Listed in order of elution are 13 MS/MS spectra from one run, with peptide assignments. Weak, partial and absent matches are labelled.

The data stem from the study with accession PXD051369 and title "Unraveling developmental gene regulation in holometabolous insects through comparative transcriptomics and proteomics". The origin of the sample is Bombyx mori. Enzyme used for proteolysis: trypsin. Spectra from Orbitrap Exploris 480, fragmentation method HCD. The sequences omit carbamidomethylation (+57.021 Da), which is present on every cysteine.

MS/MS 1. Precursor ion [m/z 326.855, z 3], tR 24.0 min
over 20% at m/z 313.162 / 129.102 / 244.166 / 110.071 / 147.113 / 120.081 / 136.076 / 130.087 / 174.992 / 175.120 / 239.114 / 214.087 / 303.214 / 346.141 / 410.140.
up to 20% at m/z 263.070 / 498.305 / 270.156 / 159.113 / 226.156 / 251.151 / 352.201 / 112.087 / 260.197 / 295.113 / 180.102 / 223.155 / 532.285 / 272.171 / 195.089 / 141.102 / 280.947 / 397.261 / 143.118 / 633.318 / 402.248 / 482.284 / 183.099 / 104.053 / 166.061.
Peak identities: 313.162 = b2, 129.102 = y1-H2O, 110.071 = immonium H, 147.113 = y1, 130.087 = y1-NH3, 498.305 = y4, 352.201 = internal-THL, 112.087 = immonium R-NH3, 260.197 = y2
Proposed peptides:
* [+42.0106]-RNPATHLK (0.55)

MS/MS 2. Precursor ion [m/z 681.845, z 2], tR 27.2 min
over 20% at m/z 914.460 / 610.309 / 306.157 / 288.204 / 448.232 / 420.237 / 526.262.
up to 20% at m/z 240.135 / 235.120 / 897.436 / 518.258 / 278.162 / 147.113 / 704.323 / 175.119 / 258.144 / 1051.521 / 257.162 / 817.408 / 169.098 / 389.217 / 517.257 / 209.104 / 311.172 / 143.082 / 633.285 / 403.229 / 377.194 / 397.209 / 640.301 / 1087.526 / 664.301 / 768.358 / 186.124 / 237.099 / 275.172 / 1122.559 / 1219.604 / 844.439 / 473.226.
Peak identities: 914.460 = y8, 610.309 = y11^2, 306.157 = internal-PAH, 448.232 = b5, 420.237 = a5, 526.262 = y9^2, 240.135 = b3, 235.120 = internal-HP, 897.436 = y8-NH3, 518.258 = y4, 147.113 = y1, 704.323 = y6, 258.144 = y2-NH3, 1051.521 = y9, 257.162 = y2-H2O, 817.408 = y7, 169.098 = internal-AP, 389.217 = y3, 517.257 = y9-H2O^2, 209.104 = internal-AH, 311.172 = b4, 143.082 = b2, 633.285 = y5, 377.194 = internal-APAH, 397.209 = internal-PLAD, 1087.526 = b11, 275.172 = y2, 1122.559 = y10, 1219.604 = y11, 844.439 = b9
Proposed peptides:
* AAPAHPLADENQK selected as M+1 (0.99)
Mods: none
Share of listed intensity explained: 84%

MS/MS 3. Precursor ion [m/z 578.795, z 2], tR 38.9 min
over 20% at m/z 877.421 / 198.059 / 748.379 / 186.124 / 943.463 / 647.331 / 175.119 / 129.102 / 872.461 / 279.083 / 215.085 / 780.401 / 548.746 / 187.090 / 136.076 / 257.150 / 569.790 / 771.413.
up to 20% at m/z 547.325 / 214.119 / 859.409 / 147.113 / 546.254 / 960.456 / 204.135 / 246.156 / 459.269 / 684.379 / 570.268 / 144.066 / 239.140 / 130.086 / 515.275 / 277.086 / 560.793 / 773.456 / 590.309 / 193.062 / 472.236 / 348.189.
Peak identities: 186.124 = y2-H2O, 129.102 = y1-H2O, 569.790 = prec-H2O^2, 147.113 = y1, 204.135 = y2, 570.268 = prec-NH3^2, 130.086 = y1-NH3, 773.456 = y9, 348.189 = y4
Proposed peptides:
* [+42.0106]-M[+15.9949]GHAGAIISGGK (0.30)
* NVYGGDFTKR (0.10)
The evidence is split between these peptides.

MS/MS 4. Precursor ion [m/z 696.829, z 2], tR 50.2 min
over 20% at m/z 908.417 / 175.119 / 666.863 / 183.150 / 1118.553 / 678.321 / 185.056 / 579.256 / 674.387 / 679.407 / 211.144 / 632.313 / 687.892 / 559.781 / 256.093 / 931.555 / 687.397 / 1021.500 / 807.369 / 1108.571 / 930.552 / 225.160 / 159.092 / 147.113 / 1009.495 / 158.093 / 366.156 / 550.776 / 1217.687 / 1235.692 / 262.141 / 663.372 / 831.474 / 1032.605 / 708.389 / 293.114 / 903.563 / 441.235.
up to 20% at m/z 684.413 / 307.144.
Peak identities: 908.417 = y8, 1118.553 = y10, 678.321 = y6, 185.056 = b2-H2O, 579.256 = y5, 559.781 = y10^2, 256.093 = b3-H2O, 1021.500 = y9, 807.369 = y7, 147.113 = y1, 550.776 = y10-H2O^2, 441.235 = internal-PLTE, 307.144 = y2
Proposed peptides:
* DSAPLTEVGTNCK selected as M+1 (0.99)
Mods: only the fixed ones
Share of listed intensity explained: 39%

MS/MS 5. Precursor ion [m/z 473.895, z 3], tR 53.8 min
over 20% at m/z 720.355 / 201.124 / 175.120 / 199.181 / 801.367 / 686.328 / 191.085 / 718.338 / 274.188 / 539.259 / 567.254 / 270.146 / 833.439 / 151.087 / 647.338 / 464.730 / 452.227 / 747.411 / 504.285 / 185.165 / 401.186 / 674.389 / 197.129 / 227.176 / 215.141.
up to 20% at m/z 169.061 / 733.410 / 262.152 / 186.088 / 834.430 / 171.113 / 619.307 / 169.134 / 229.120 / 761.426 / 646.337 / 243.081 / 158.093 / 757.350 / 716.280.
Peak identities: 175.120 = y1, 801.367 = y7, 191.085 = a2, 567.254 = y5, 452.227 = y4, 401.186 = y7^2, 158.093 = y1-NH3
Proposed peptides:
* SMSTVIPHN[+0.9840]GGYR (0.70)

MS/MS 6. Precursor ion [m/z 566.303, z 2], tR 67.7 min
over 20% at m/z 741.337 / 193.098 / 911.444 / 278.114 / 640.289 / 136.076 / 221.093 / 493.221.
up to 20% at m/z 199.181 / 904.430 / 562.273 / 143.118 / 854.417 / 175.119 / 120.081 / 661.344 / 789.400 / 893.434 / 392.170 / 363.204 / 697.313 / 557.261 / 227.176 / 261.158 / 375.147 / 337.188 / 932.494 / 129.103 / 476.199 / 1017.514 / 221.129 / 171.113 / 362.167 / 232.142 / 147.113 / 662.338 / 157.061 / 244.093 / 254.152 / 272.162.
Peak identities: 199.181 = a2, 904.430 = y8, 562.273 = y5, 175.119 = y1, 661.344 = y6, 789.400 = y7, 227.176 = b2, 1017.514 = y9
Proposed peptides:
* ILDQVSGGWR selected as M+1 (0.90)
Mods: none
Share of listed intensity explained: 13%

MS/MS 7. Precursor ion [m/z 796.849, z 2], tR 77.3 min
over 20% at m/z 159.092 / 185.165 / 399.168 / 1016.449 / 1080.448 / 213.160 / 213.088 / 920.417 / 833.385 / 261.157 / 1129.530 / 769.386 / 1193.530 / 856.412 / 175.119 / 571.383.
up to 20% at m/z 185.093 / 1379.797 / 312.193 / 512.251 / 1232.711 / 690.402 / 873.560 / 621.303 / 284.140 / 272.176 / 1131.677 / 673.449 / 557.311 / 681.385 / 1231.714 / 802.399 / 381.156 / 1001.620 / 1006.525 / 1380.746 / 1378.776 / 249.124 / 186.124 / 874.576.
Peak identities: 159.092 = immonium W, 399.168 = b3, 1016.449 = y9-CH4SO, 1080.448 = y9, 213.088 = b2, 920.417 = y8, 833.385 = y7, 1129.530 = y10-CH4SO, 769.386 = y7-CH4SO, 1193.530 = y10, 175.119 = y1, 185.093 = a2, 512.251 = b4, 621.303 = y5, 284.140 = internal-PW, 381.156 = b3-H2O
Proposed peptides:
* DPWLCSPDAVM[+15.9949]ER selected as M+1 (0.99)
Mods: oxidation on M11
Share of listed intensity explained: 57%

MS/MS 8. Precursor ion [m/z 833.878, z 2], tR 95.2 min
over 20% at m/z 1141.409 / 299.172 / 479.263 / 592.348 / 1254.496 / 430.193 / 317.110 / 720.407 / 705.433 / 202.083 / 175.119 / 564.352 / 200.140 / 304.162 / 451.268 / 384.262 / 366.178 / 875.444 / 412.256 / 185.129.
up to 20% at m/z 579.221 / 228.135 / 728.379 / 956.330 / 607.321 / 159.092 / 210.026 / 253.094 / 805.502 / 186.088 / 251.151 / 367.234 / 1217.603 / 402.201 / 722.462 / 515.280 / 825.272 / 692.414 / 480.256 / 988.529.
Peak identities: 1141.409 = y9, 299.172 = b3, 1254.496 = y10, 175.119 = y1, 564.352 = b6-H2O, 304.162 = y2, 384.262 = a4, 412.256 = b4, 185.129 = b2, 579.221 = y4, 956.330 = y7, 692.414 = b7-H2O
Proposed peptides:
* IANIIGQMMDCDER selected as M+1 (0.99)
Mods: only the fixed ones
Share of listed intensity explained: 40%

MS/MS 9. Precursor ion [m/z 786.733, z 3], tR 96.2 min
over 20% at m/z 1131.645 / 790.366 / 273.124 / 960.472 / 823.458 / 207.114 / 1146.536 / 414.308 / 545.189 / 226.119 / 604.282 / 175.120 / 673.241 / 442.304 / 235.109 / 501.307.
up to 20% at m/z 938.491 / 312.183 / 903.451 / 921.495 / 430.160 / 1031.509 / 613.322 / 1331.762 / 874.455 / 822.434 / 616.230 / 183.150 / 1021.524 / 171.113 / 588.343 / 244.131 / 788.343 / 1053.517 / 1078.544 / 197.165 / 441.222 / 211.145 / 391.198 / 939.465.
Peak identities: 823.458 = y7, 207.114 = a2, 235.109 = b2, 613.322 = y5, 1053.517 = y18-NH3^2
Proposed peptides:
* FSFTPQAHVNYEIPITYTTK selected as M+1 (0.50)
* FSFTPQAHVN[+0.9840]YEIPITYTTK (0.05)
Deamidation and a 13C precursor both add about 1 Da.

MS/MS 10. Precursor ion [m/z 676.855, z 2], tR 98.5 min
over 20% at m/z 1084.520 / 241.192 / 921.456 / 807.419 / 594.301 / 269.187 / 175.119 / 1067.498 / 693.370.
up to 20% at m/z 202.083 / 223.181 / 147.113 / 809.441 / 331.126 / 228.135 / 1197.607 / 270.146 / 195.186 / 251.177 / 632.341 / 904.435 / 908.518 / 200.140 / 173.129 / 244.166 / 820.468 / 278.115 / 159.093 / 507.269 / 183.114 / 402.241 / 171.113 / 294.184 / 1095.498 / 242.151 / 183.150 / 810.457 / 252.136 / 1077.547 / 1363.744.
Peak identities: 202.083 = b2, 147.113 = y1, 809.441 = y7, 331.126 = b3, 908.518 = y8
Proposed peptides:
* NSELVSTVFDLK selected as M+1 (0.50)

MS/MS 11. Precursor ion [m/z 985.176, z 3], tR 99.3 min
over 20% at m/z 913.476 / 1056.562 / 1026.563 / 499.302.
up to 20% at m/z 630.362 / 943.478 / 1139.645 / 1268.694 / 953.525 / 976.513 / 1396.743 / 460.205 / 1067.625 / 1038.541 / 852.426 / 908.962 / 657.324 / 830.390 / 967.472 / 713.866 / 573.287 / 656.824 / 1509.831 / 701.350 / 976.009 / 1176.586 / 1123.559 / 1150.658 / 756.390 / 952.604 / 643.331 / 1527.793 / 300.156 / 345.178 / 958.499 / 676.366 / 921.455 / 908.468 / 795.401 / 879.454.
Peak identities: 908.962 = b16^2 iso1, 657.324 = b12^2 iso1, 656.824 = b12^2, 643.331 = b6-NH3, 908.468 = b16^2, 879.454 = y8
Proposed peptides:
* RVFADASSINNHLYNLVTGGDYINAVK selected as M+2 (0.35)
* RVFADASSIN[+0.9840]NHLYNLVTGGDYINAVK selected as M+1 (0.10)
* RVFADASSINN[+0.9840]HLYNLVTGGDYINAVK selected as M+1 (0.05)
* RVFADASSINNHLYN[+0.9840]LVTGGDYINAVK selected as M+1 (0.05)
Deamidation and a 13C precursor both add about 1 Da.

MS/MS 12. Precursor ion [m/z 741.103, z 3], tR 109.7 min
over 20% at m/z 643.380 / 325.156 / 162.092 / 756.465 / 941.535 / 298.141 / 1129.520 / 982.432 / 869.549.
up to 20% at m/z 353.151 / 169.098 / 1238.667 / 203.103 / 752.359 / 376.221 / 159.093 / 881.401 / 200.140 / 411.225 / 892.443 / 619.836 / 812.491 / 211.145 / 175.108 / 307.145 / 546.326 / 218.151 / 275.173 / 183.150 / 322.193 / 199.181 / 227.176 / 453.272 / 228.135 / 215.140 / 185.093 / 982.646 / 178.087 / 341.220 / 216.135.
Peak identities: 643.380 = y7, 756.465 = y8, 941.535 = b9, 298.141 = internal-EPA, 869.549 = y9, 169.098 = internal-PA, 1238.667 = b12, 203.103 = b2, 376.221 = y4, 200.140 = y2-H2O, 411.225 = internal-IEPA, 619.836 = b12^2, 812.491 = b8, 211.145 = internal-PL, 175.108 = a2, 546.326 = y6, 218.151 = y2, 275.173 = y3, 183.150 = internal-PL-CO, 322.193 = y7^2, 199.181 = internal-LI-CO, 227.176 = internal-LI, 453.272 = internal-PLIE, 215.140 = internal-LT, 185.093 = b2-H2O, 216.135 = internal-SK
Proposed peptides:
* TTASKPLIEPAELLLPGLTGAK selected as M+1 (0.99)
Mods: none
Share of listed intensity explained: 64%

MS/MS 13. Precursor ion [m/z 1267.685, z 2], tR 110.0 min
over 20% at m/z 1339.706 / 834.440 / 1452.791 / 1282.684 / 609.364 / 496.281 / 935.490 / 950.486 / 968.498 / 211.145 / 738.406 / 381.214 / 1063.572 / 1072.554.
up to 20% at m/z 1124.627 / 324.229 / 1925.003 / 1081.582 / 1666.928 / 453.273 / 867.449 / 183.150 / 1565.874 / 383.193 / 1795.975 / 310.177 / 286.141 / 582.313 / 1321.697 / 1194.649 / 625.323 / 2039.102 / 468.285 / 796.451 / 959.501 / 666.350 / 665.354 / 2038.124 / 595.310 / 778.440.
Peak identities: 1339.706 = y13, 834.440 = y8, 1452.791 = y14, 1282.684 = y12, 609.364 = b6, 496.281 = b5, 935.490 = y9, 950.486 = b9-H2O, 968.498 = b9, 211.145 = internal-PL, 738.406 = b7, 381.214 = y3, 1063.572 = b10-H2O, 1072.554 = y10, 1124.627 = y21^2, 324.229 = internal-PLL, 1925.003 = y18, 1081.582 = b10, 1666.928 = y16, 453.273 = internal-PLLE, 867.449 = b8, 183.150 = internal-PL-CO, 1565.874 = y15, 383.193 = b4, 1795.975 = y17, 310.177 = y2, 286.141 = b3, 582.313 = internal-PLLEE, 1321.697 = y13-H2O, 468.285 = a5, 666.350 = y6, 2038.124 = b20, 595.310 = y5
Proposed peptides:
* IGDPLLEETLIGPLHTPAAVDAYK selected as M+1 (0.99)
Mods: none
Share of listed intensity explained: 92%